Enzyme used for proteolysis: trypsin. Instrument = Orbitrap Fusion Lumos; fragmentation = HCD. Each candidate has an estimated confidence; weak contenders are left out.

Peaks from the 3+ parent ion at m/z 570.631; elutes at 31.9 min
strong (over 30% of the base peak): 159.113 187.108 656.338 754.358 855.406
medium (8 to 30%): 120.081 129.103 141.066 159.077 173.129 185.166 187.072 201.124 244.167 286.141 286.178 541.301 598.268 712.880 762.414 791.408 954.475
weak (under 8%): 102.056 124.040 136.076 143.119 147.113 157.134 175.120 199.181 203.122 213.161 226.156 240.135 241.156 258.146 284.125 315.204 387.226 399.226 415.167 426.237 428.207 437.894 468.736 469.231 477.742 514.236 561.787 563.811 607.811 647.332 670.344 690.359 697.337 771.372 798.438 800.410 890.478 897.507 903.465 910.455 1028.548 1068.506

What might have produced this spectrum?
GEVLPGEMVKEPEAPK
Confidence in the match: 0.99
Alternatives: none

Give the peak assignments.
656.338 → y(12)++
187.072 → b(2)+
286.141 → b(3)+
159.077 → a(2)+
712.880 → y(13)++
244.167 → y(2)+
185.166 → int(VL-CO)
129.103 → y(1)-H2O+
762.414 → y(14)++
541.301 → y(5)+
798.438 → y(7)+
284.125 → int(PGE)
258.146 → a(3)+
315.204 → y(3)+
415.167 → int(PGEM)
607.811 → y(11)++
147.113 → y(1)+
514.236 → int(PGEMV)
213.161 → int(VL)
670.344 → y(6)+
897.507 → y(8)+
1028.548 → y(9)+
647.332 → y(12)-H2O++
399.226 → b(4)+
226.156 → y(2)-H2O+
426.237 → y(4)-H2O+
102.056 → imm. E
Further peaks fit a co-eluting peptide: SVVTGVEM[Oxidation]FR, charge 2, m/z 570.79; its peaks: y(1)+ 175.120, b(2)+ 187.108, b(3)+ 286.178, b(4)+ 387.226, y(4)+ 598.268, y(5)+ 697.337, y(6)+ 754.358, y(7)+ 855.406, y(8)+ 954.475